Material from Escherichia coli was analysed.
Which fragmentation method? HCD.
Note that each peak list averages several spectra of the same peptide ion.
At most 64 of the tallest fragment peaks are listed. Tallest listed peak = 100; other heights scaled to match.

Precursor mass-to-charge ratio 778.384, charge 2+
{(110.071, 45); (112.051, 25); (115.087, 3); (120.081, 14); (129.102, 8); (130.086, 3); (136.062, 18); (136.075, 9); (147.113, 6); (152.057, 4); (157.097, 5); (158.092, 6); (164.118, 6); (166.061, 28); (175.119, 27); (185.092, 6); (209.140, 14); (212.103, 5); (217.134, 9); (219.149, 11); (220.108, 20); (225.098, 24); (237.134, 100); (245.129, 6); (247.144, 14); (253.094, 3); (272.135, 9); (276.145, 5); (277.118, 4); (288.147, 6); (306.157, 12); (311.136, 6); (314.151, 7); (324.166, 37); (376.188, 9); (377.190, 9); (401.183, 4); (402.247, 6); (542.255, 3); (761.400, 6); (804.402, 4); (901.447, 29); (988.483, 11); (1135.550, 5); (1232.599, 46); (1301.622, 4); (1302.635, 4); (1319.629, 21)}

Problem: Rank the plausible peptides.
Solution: VHSPFSPGSSNVNAR
Confidence: 0.99

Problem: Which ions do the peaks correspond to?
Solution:
110.071 immonium H
120.081 immonium F
157.097 internal SP-CO
158.092 y_1-NH3
175.119 y_1
185.092 internal SP
209.140 a_2
217.134 internal PF-CO
225.098 internal HS
237.134 b_2
245.129 internal PF
306.157 b_3-H2O
324.166 b_3
542.255 internal PGSSNV
804.402 y_8
901.447 y_9
988.483 y_10
1135.550 y_11
1232.599 y_12
1301.622 y_13-H2O
1302.635 y_13-H2O 13C
1319.629 y_13

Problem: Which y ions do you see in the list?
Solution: y1, y8, y9, y10, y11, y12 and y13.